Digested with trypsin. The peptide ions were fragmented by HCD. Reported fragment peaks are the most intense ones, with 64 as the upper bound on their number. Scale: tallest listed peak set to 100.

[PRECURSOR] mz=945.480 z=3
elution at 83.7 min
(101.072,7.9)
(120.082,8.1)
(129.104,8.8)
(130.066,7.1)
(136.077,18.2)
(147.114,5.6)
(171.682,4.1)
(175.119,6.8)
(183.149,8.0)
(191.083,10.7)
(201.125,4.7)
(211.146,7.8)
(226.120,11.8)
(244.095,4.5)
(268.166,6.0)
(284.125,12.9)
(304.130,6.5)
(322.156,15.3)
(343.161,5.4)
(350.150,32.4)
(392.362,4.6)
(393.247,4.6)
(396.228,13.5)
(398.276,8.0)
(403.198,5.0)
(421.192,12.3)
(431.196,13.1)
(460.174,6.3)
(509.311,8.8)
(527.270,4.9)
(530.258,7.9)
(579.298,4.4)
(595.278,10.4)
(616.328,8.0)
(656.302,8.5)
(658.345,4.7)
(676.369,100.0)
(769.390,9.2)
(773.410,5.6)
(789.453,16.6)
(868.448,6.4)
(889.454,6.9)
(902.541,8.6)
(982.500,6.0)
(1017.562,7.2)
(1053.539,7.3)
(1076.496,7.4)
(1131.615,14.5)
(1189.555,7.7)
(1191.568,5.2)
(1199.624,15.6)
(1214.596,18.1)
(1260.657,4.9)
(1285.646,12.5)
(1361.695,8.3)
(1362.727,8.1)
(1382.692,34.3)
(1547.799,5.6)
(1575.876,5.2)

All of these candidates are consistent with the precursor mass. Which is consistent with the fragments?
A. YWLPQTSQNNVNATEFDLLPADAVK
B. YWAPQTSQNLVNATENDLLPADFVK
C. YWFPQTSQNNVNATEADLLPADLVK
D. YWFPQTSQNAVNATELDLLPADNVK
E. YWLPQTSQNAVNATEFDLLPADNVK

Option: B; peptide: YWAPQTSQNLVNATENDLLPADFVK.

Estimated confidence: 90%
Peaks accounted for: y6 at 676.37; b2 at 350.15; Imm-Y at 136.08; y7 at 789.45; a2 at 322.16; y10 at 1131.62; PADF internal at 431.20; PAD internal at 284.13; b3 at 421.19; PQ internal at 226.12; y1-H2O at 129.10; y8 at 902.54; PQTSQN internal at 656.30; y12 at 1361.70; Imm-F at 120.08; LP-CO internal at 183.15; Imm-Q at 101.07; LP internal at 211.15; b10 at 1189.56; b9 at 1076.50; y9 at 1017.56; y1 at 147.11; NDL internal at 343.16; y11 at 1260.66; y6-H2O at 658.35; y3 at 393.25; EN internal at 244.10